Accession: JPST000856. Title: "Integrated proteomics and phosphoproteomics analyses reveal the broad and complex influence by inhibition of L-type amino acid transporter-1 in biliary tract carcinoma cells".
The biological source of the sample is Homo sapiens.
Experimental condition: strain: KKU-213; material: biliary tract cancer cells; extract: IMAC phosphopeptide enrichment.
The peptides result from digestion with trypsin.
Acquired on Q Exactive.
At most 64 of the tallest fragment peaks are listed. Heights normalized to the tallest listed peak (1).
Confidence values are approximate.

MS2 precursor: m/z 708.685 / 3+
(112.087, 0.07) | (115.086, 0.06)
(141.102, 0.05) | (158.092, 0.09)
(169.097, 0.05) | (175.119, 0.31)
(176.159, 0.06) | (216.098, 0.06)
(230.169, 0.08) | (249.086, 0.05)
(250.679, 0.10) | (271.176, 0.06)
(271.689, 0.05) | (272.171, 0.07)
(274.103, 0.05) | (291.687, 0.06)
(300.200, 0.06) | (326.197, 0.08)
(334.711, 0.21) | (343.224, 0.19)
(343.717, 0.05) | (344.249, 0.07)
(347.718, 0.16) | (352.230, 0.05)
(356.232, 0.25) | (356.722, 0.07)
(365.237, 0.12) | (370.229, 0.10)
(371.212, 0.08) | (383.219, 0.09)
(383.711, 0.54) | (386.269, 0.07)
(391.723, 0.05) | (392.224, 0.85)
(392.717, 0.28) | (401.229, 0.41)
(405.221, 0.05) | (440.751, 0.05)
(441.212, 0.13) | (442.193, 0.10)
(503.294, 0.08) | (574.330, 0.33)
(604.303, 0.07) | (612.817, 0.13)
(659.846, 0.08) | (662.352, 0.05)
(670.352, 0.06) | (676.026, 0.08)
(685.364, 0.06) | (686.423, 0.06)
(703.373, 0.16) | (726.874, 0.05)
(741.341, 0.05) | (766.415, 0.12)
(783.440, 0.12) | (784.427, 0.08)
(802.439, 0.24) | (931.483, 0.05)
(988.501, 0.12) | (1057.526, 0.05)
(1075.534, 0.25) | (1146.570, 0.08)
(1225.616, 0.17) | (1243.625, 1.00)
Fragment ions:
  175.119 y1
  503.294 y4
  574.330 y5
  703.373 y6
  802.439 y7
  931.483 y8
  988.501 y9
  1075.534 y10
  1146.570 y11
  1243.625 y12
  386.269 b1
  271.689 b2 2+
  300.200 b3 2+
  441.212 b5 2+
  158.092 y1-NH3
  271.176 y2-NH3
  685.364 y6-H2O
  784.427 y7-H2O
  392.717 y7-H2O 2+
  1057.526 y10-H2O
  1225.616 y12-H2O
  291.687 b3-NH3 2+
  334.711 b4-H3PO4 2+
  783.440 b5-H3PO4
  392.224 b5-H3PO4 2+
  440.751 b6-H3PO4 2+
  612.817 b10-H3PO4 2+
  662.352 b11-H3PO4 2+
  726.874 b12-H3PO4 2+
  676.026 precursor-H3PO4 3+
  141.102 internal-PA-CO
  169.097 internal-PA
  216.098 internal-SQ
  274.103 internal-SGE
  442.193 internal-PASGE
  112.087 immonium R-NH3
  230.169 whole tag
Putative peptide: (tmt)-RRGS(ph)DPASGEVEASQLR
Probability correct: 0.99
Mods: a TMT 6/10/11-plex tag on the N-terminus and phosphorylation on S4
Molecular formula: C80[13C]4H144N28[15N]O33P
Calculated mass: 2123.0323 Da
Intensity explained: 65%
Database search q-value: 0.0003
Protein match: Transmembrane protein 40 (TMEM40, Q8WWA1)
Position in protein: 134-150
Organism: Homo sapiens
Order not shown by the fragments: S4-D5, S14-L16